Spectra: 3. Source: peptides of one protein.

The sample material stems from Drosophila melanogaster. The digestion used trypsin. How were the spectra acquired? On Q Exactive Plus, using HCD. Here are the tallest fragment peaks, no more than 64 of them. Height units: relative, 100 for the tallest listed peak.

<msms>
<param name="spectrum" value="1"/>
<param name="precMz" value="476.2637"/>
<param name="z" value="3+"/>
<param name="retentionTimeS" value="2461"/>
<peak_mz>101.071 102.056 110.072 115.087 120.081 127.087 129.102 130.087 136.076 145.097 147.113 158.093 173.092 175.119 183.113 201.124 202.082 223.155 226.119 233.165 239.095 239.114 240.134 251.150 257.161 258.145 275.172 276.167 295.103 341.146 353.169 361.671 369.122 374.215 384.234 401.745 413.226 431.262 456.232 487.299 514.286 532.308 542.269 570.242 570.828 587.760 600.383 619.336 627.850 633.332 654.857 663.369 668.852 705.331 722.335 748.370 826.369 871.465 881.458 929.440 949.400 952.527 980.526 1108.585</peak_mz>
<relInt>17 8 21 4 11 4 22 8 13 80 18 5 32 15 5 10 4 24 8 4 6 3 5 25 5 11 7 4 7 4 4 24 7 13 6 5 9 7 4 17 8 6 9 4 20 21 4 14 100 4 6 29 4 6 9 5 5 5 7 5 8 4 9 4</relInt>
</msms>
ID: TANLRPGNATGVQK
Assignment confidence: 99%
Lower-ranked matches: n/a
Labelled peaks: y12++ = 627.850; a2 = 145.097; b2 = 173.092; y13++ = 663.369; y1-H2O = 129.102; y11++ = 570.828; y1 = 147.113; imm Q = 101.071; y12-NH3++ = 619.336; y2-NH3 = 258.145; y10++ = 514.286; y1-NH3 = 130.087; y4 = 431.262; y2 = 275.172; NLR internal = 384.234; y13-NH3++ = 654.857; y5 = 532.308; y9 = 871.465; y2-H2O = 257.161
Apparently also in the isolation window: SSEHKDAALLAQR, 3+, precursor 475.92. Ions: y1 = 175.119; y3 = 374.215; y4 = 487.299; y5 = 600.383; b8 = 826.369

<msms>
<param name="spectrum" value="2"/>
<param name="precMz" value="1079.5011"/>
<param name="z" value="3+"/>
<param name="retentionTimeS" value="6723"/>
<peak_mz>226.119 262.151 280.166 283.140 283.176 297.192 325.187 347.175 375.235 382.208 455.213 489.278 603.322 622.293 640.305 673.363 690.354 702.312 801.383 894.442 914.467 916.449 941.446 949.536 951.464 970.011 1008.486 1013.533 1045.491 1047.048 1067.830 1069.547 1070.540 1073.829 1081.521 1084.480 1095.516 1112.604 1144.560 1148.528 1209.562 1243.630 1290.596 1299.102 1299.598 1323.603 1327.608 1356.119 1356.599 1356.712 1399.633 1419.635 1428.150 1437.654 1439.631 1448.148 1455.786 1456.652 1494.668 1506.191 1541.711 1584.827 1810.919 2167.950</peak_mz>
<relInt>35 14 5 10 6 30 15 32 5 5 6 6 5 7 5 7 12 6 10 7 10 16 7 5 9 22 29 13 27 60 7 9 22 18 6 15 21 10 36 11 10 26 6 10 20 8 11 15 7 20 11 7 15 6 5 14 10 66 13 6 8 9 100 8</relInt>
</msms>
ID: GPAVGGSGGPGFKPNSGGNFGNNNSGGGFSNNISR
Assignment confidence: 99%
Lower-ranked matches: n/a
Labelled peaks: y31++ = 1456.652; b3 = 226.119; a4 = 297.192; y10 = 1008.486; y11 = 1095.516; y26++ isotope = 1299.598; prec-NH3+++ = 1073.829; y28++ = 1356.119; y22++ = 1084.480; b4 = 325.187; y30++ = 1428.150; y31-NH3++ = 1448.148; y2 = 262.151; y15 = 1494.668; y6 = 690.354; y27++ = 1327.608; y29++ = 1399.633; y23++ = 1148.528; y12 = 1209.562; y26++ = 1299.102; b13 = 1069.547; y9 = 951.464; y13 = 1323.603; y33++ = 1541.711; y22 = 2167.950; y8 = 894.442; b9-H2O = 622.293; y14-H2O = 1419.635; b12 = 941.446; y32++ = 1506.191; y4 = 489.278; y14 = 1437.654; y26-NH3++ = 1290.596; b9 = 640.305; y5 = 603.322; b5 = 382.208; y3 = 375.235
Apparently also in the isolation window: M[Oxidation]AKPEEVLVVENENGEVVR, 2+, precursor 1079.05. Ions: b3 = 347.175; y6 = 673.363; b6 = 702.312; b7 = 801.383; b8 = 914.467; y8 = 916.449; b9 = 1013.533; y9 = 1045.491; b10 = 1112.604; y10 = 1144.560; y11 = 1243.630; y12 = 1356.712; y13 = 1455.786; y14 = 1584.827; y16 = 1810.919

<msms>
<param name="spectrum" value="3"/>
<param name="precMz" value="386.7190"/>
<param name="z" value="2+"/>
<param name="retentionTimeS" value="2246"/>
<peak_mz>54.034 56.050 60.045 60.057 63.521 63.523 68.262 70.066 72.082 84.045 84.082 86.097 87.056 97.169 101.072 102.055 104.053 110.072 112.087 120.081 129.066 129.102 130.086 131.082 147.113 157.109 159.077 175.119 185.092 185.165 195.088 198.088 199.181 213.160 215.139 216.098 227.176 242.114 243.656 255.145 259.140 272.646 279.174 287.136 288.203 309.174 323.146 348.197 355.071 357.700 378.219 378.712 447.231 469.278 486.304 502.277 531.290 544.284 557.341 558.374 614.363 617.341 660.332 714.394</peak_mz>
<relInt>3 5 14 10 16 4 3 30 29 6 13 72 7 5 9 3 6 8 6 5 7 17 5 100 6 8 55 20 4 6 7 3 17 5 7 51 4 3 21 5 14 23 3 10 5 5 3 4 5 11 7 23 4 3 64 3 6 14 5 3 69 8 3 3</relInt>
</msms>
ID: SAGAPTLR
Assignment confidence: 98%
Lower-ranked matches: n/a
Labelled peaks: a2 = 131.082; imm L/I = 86.097; y6 = 614.363; y4 = 486.304; b2 = 159.077; b3 = 216.098; imm P = 70.066; y4++ = 243.656; y1 = 175.119; a1 = 60.045; a4 = 259.140; b4 = 287.136; AG-CO internal = 101.072; y1-H2O = 157.109; TL internal = 215.139; AG internal = 129.066; imm R-NH3 = 112.087; y2 = 288.203; y5 = 557.341; y5++ = 279.174; y4-NH3 = 469.278; b3-H2O = 198.088

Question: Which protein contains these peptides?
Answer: LD23647p (Dmel\CG5787, Q9VK59).

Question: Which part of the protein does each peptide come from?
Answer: GPAVGGSGGPGFKPNSGGNFGNNNSGGGFSNNISR (356-390), SAGAPTLR (499-506), TANLRPGNATGVQK (510-523).

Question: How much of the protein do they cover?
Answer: They cover 6% of the protein, 57 of its 950 residues.